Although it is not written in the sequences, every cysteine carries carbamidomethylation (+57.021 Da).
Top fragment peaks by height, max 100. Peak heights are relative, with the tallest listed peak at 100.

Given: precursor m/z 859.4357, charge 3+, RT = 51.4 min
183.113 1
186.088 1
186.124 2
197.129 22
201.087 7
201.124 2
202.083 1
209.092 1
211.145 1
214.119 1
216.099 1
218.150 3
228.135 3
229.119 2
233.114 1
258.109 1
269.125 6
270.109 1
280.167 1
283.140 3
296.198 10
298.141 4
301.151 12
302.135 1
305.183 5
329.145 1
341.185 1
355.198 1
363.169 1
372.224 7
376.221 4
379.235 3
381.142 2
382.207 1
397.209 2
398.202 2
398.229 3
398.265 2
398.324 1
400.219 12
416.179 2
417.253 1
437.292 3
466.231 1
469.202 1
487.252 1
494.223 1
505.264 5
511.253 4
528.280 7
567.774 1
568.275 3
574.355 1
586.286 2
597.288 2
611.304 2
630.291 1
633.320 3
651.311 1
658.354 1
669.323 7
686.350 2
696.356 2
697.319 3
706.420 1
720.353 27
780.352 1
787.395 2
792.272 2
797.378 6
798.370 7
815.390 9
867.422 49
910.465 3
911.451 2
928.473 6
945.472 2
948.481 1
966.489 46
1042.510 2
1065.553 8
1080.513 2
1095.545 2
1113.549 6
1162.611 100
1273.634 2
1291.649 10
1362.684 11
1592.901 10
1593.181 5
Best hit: VSNVQGTEINATAEPVVFSQEASAK [firm]
Modifications: none | Molecular formula: C110H178N30O41 | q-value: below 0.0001 | Protein's organism: Schistosoma mansoni | Neutral mass: 2575.285 Da | Residues the ladder does not order: V1-N3, G6-T7, A24-K25
Assigned peaks: {"internal QG": 186.09, "internal NV-CO": 186.12, "internal PV": 197.13, "internal AE": 201.09, "y2-NH3": 201.12, "internal SN": 202.08, "internal NV": 214.12, "internal SQ": 216.10, "y2": 218.15, "internal VQ": 228.14, "internal QE": 258.11, "b3-H2O": 283.14, "internal PVV": 296.20, "internal AEP": 298.14, "b3": 301.15, "internal TAE": 302.14, "y3": 305.18, "internal QEA": 329.15, "internal FSQ": 363.17, "a4": 372.22, "y4": 376.22, "b4-H2O": 382.21, "internal AEPV": 397.21, "b4": 400.22, "internal QGTE": 416.18, "y5-H2O": 487.25, "y5": 505.26, "b5-NH3": 511.25, "b5": 528.28, "b6-NH3": 568.28, "y6": 633.32, "a7": 658.35, "b7-NH3": 669.32, "b7": 686.35, "y7": 720.35, "a8": 787.40, "b8-H2O": 797.38, "b8-NH3": 798.37, "b8": 815.39, "y8": 867.42, "b9-H2O": 910.47, "b9-NH3": 911.45, "b9": 928.47, "y9-H2O": 948.48, "y9": 966.49, "b10": 1042.51, "y10": 1065.55, "y21-NH3++": 1080.51, "b11-H2O": 1095.55, "b11": 1113.55, "y11": 1162.61, "y12-H2O": 1273.63, "y12": 1291.65, "y13": 1362.68}

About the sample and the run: Taxon: Schistosoma mansoni. Sample details: material: esophageal fragment; time: adult, 45 days after mouse infection. The proteins had been digested by trypsin.